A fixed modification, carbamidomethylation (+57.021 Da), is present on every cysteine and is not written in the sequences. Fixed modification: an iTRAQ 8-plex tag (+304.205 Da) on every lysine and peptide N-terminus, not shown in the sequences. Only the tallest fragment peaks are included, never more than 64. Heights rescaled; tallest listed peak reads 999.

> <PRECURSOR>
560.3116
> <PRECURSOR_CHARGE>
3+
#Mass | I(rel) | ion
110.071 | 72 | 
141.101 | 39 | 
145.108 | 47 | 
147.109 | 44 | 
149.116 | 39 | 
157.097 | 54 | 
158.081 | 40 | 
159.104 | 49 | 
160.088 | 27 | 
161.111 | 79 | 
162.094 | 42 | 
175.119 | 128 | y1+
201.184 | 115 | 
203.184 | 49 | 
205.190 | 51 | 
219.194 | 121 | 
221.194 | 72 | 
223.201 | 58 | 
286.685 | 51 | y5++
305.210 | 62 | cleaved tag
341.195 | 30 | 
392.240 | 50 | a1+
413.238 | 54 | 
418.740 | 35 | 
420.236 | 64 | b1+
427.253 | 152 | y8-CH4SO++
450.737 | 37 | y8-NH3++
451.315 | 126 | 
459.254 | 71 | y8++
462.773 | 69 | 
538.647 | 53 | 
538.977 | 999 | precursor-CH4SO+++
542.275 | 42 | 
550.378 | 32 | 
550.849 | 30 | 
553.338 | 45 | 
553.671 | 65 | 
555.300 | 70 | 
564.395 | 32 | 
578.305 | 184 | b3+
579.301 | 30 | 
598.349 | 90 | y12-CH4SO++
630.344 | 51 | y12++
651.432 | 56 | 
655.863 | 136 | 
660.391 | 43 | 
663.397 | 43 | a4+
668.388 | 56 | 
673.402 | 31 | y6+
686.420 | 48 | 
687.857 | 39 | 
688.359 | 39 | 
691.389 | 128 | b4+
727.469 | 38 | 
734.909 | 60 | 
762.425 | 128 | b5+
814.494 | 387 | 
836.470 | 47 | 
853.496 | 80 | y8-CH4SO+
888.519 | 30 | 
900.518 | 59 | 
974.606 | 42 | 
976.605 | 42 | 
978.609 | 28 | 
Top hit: DGTIAPM[Oxidation]TGALRR
Certainty: confident, 99%
PTMs: oxidation on M7 | Molecular formula: C63[13C]7H123N22[15N]O22S | Calculated mass: 1677.9139 Da | Error: -0.5 ppm | Matched intensity: 45% | Bond coverage: 7 of 12 | Protein match: Probable serca-type calcium ATPase (PHATRDRAFT_228, B7G7U6) | Protein positions: 539-551 | Precursor neutral mass: 1677.913 Da | Residues whose order the peaks leave open: G2-T3, P6-M7, G9-R12

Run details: In terms of species, the sample is from Phaeodactylum tricornutum. Sample details: material: cells. Digestion: trypsin. Spectra from LTQ Orbitrap Velos.